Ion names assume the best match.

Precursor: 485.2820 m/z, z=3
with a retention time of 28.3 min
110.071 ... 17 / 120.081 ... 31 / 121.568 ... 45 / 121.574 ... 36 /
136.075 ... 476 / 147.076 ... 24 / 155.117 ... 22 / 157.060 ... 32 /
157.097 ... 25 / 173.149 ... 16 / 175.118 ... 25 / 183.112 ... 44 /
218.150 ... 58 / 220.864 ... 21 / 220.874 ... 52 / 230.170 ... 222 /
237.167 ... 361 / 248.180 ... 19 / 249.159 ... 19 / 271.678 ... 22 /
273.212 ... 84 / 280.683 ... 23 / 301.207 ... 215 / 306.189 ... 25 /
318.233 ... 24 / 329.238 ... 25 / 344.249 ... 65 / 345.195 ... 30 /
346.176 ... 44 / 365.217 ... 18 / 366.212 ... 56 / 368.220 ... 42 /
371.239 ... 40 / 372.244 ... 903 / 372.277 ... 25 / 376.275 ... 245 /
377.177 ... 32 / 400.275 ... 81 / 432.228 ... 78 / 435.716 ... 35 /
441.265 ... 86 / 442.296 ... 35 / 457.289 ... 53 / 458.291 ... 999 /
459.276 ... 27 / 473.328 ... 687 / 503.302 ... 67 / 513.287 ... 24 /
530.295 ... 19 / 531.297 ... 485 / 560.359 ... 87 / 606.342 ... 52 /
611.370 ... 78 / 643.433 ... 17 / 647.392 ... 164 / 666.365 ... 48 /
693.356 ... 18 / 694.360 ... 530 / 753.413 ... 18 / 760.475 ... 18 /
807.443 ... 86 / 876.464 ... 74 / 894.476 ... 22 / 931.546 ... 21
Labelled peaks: 136.08: imm Y, 230.17: intact tag, 237.17: y_2++, 271.68: y_3-H2O++, 280.68: y_3++, 345.20: b_1, 376.28: y_1, 432.23: b_2, 473.33: y_2, 503.30: a_3, 513.29: b_3-H2O, 531.30: b_3, 560.36: y_3, 647.39: y_4, 666.37: a_4, 694.36: b_4, 760.48: y_5, 807.44: b_5, 876.46: b_6-H2O, 894.48: b_6
Rank 1: [TMT6plex]-DSVYLSSPK[TMT6plex] (confidence 99%)
Modifications: a TMT 6/10/11-plex tag on the N-terminus and a TMT 6/10/11-plex tag on K9
Precursor mass error: +0.8 ppm
Share of listed intensity explained: 51%
Neutral mass: 1452.824 Da
Order not shown by the fragments: none

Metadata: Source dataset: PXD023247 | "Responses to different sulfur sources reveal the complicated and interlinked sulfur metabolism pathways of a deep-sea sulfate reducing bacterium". The sample analysed here came from Oceanidesulfovibrio marinus. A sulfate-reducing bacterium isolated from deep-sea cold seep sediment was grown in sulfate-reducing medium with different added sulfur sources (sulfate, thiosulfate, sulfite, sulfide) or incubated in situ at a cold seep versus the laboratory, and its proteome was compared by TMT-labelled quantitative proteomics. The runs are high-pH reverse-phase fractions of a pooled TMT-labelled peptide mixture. The sample: run type: fraction series; strain: CS1; material: cells. The protein sample was treated with trypsin for digestion. How were the spectra acquired? On Q Exactive Plus, using HCD.